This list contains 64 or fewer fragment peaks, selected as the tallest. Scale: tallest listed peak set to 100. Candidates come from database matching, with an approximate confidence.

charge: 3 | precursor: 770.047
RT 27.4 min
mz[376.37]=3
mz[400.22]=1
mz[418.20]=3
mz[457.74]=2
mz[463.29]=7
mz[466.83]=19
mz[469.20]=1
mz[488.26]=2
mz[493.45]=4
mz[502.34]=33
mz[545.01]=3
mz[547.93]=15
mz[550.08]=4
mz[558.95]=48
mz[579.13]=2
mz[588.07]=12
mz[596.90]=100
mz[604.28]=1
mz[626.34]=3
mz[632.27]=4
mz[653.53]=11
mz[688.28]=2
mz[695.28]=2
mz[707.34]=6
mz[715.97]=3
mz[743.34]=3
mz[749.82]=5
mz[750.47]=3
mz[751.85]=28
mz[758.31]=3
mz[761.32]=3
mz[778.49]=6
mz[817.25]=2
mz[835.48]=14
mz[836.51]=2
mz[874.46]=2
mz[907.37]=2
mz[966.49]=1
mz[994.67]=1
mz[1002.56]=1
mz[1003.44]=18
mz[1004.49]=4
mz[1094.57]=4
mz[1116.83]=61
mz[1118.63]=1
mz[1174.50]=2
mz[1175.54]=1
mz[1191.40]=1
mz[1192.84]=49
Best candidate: [TMT6plex]-FSDQAGPAIPTSNS[Phospho]YSK[TMT6plex] - 90%; [TMT6plex]-FSDQAGPAIPTS[Phospho]NSYSK[TMT6plex] - 5%
Too few site-determining ions to place the modification firmly.
Modifications: a TMT 6/10/11-plex tag on the N-terminus, phosphorylation on S14 and a TMT 6/10/11-plex tag on K17 | Formula: C93[13C]8H157N22[15N]2O35P | Theoretical neutral mass: 2307.1190 Da | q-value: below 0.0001 | From protein: Isoform 13 of Serine/threonine-protein kinase MARK2 (MARK2, Q7KZI7-13) | Protein positions: 375-391 | Measured neutral mass: 2307.119 Da | Order not fixed by the main ion series: F1-Q4, P10-S14
Annotated peaks for the leading candidate: 376.37 = y(1); 463.29 = y(2); 466.83 = b(7)^2; 493.45 = b(8)-H2O^2; 502.34 = b(8)^2; 547.93 = y(8)-H3PO4^2; 550.08 = b(9)-H2O^2; 558.95 = b(9)^2; 588.07 = y(8)-H2O^2; 596.90 = y(8)^2; 626.34 = y(3); 653.53 = y(9)^2; 695.28 = y(4)-H3PO4; 707.34 = b(4); 778.49 = b(5); 835.48 = b(6); 836.51 = b(6) 13C; 1003.44 = b(8); 1004.49 = b(8) 13C; 1094.57 = y(8)-H3PO4; 1116.83 = b(9); 1192.84 = y(8)

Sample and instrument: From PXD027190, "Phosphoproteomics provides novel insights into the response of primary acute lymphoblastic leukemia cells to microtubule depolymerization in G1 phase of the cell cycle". The origin of the sample is Homo sapiens. Sample conditions: strain: ALL-5 primary acute lymphoblastic leukemia cells; material: cells (G1 phase, elutriated); health: acute lymphoblastic leukemia; medium: Iscove's Modified Dulbecco's Medium with supplements; extract: phosphopeptide enriched (TiO2 and Fe-NTA). The protease here was trypsin. Instrument for these spectra: Orbitrap Fusion Lumos. Low-resolution MS/MS; allow 0.5 m/z on fragment masses.